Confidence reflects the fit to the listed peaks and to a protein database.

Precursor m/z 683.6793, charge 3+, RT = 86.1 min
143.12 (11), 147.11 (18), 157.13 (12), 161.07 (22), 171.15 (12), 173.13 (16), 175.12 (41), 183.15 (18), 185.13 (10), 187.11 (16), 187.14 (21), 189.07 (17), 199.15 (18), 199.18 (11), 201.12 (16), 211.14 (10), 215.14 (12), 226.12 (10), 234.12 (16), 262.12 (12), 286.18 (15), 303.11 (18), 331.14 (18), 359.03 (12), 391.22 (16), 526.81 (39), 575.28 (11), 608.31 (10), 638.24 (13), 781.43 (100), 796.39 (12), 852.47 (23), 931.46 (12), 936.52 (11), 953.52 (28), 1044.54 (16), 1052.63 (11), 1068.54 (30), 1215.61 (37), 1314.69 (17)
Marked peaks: 175.12 -> y1 +R; 781.43 -> y7; 391.22 -> y7 2+; 852.47 -> y8 +A; 953.52 -> y9 +T; 1068.54 -> y10 +D; 1215.61 -> y11 +F; 608.31 -> y11 2+; 1314.69 -> y12 +V; 189.07 -> b2 +GM; 303.11 -> b3 +N; 161.07 -> a2; 171.15 -> int. VV-CO; 187.11 -> int. SV; 187.14 -> int. TL-CO; 199.15 -> int. VV; 215.14 -> int. TL; 234.12 -> int. NF-CO; 262.12 -> int. NF; 286.18 -> int. SVV
Proposed sequence: GMNFSVVVFDTAPTGHTLR - 0.99
Mass error: +0.5 ppm; Bond coverage: 9 of 18; Protein match: ATPase GET3 (GET3, O43681); Protein positions: 157-175; Observed mass: 2048.016 Da; Order taken from the database: G1-M2, F4-V7, P13-L18

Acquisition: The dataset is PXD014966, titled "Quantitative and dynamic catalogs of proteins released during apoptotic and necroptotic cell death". Organism of origin: Homo sapiens. Recorded for this sample: time: 1 h; method: label-free. Digestion protease: trypsin. Fragmentation method: HCD.